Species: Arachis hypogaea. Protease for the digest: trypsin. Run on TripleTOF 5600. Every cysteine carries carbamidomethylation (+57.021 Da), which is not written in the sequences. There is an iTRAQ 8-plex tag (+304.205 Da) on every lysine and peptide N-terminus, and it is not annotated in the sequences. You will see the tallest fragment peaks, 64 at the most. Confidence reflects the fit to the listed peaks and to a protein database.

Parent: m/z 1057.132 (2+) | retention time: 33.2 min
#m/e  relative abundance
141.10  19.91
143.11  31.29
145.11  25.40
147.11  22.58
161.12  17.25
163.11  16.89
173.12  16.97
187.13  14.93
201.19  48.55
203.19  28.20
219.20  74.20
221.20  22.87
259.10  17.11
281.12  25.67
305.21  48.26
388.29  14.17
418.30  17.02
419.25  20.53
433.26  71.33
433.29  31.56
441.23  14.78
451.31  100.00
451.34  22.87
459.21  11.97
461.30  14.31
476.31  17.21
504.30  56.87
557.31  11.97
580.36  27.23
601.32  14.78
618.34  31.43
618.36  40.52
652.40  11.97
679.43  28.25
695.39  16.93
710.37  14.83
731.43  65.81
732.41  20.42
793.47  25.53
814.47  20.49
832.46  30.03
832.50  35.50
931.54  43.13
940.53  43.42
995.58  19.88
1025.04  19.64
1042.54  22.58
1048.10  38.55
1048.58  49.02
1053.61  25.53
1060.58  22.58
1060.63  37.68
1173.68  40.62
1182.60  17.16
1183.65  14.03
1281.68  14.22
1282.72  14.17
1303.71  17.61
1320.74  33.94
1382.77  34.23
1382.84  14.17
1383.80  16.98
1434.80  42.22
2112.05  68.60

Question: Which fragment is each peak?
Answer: {"intact tag": 305.21, "b1": 433.26, "y1": 451.31, "a2": 476.31, "b2": 504.30, "y2": 580.36, "b3-NH3": 601.32, "b3": 618.36, "y3": 679.43, "b4": 731.43, "y4": 793.47, "b5-H2O": 814.47, "y12-NH3++": 832.46, "b5": 832.50, "b6": 931.54, "y5": 940.53, "precursor-H2O++": 1048.10, "precursor-NH3++": 1048.58, "y6": 1053.61, "b7": 1060.58, "b8": 1173.68, "b9-NH3": 1303.71, "b9": 1320.74, "y9": 1382.77, "b10": 1434.80}

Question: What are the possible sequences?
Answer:
1) QANITVELFNVEK	99%